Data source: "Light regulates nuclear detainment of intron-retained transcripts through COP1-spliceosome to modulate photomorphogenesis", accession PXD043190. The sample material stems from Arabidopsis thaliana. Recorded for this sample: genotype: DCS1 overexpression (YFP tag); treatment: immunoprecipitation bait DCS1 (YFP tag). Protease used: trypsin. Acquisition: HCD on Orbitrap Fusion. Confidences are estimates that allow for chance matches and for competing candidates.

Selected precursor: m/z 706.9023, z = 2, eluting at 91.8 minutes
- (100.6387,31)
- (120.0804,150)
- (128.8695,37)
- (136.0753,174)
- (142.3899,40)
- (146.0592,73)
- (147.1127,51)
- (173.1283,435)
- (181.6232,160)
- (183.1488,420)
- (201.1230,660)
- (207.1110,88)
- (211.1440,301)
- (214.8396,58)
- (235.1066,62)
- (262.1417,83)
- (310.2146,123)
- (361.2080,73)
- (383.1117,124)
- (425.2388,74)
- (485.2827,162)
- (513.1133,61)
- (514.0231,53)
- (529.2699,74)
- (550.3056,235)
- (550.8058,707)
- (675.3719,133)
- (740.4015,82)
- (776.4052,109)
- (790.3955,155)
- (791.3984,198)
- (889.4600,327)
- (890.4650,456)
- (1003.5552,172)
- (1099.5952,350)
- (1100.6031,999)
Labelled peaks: y1 147.1127, a2 173.1283, b2 201.1230, y2 262.1417, int. PIV 310.2146, y3 361.2080, int. PIVD 425.2388, y10 2+ 550.3056, y6 675.3719, y7 790.3955, y8 889.4600, y10 1099.5952
Shortlist: {"SLIPIVDQSVVDK": "99%"}
Chemical formula: C63H109N15O21
Mass error: -1.6 ppm
Bonds covered: 8 of 12
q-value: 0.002
Protein: Serine/threonine-protein phosphatase 2A 65 kDa regulatory subunit A alpha isoform (PP2AA1, Q38845)
Position in protein: 540-552